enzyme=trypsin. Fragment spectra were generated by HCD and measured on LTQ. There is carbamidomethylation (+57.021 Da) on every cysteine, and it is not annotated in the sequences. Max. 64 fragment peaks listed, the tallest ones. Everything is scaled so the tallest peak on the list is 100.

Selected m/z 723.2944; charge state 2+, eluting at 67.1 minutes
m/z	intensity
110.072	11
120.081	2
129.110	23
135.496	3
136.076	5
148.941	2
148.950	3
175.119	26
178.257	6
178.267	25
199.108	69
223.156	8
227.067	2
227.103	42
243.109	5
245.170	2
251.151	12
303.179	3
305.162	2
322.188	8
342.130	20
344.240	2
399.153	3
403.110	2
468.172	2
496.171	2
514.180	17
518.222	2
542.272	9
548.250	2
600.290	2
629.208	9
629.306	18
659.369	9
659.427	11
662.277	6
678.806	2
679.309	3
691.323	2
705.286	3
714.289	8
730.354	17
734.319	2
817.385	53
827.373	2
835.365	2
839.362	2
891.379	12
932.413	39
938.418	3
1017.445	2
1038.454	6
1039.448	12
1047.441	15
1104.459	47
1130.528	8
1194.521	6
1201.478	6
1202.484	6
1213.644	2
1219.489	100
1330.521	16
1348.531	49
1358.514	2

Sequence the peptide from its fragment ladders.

The neutral mass is 1444.574 Da for the 2+ precursor at m/z 723.2944.

The y-ion series, read from the C-terminus, with a start of 19.018 (water plus a proton):
y1 175.119: +156.101 = R
y2 322.188: +147.069 = F
y4 542.272: +220.084 = a gap that fits G + Y (order open)
y5 629.306: +87.034 = S
y6 730.354: +101.048 = T
y7 817.385: +87.031 = S
y8 932.413: +115.028 = D
y9 1047.441: +115.028 = D
y10 1104.459: +57.018 = G
y11 1219.489: +115.030 = D
y12 1348.531: +129.042 = E
From the last y ion up to MH+: 97.05 = P

In the b series, reading runs from the N-terminus and begins at a proton (1.007):
b2 227.103: +226.096 = a gap that fits E + P (order open)
b3 342.130: +115.027 = D
b4 399.153: +57.023 = G
b5 514.180: +115.027 = D
b6 629.208: +115.028 = D

Partial sequence: PEDGDDSTS<gap 220.084>FR.

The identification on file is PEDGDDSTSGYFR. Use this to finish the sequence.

220.084: GY, 220.085 by calculation
Peptide mass: 1444.574 Da (calculated).

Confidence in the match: 0.99
Fragment assignments: y11 = 1219.489, a2 = 199.108, y7 = 817.385, y12 = 1348.531, y10 = 1104.459, b2 = 227.103, y8 = 932.413, y1 = 175.119, b3 = 342.130, y5 = 629.306, y6 = 730.354, b5 = 514.180, y12-H2O = 1330.521, y9 = 1047.441, y4 = 542.272, b6 = 629.208, y2 = 322.188, precursor-H2O++ = 714.289, y11-H2O isotope = 1202.484, y11-H2O = 1201.478, Imm-Y = 136.076, b4 = 399.153, Imm-F = 120.081, y2-NH3 = 305.162, b5-H2O = 496.171, DGDD internal = 403.110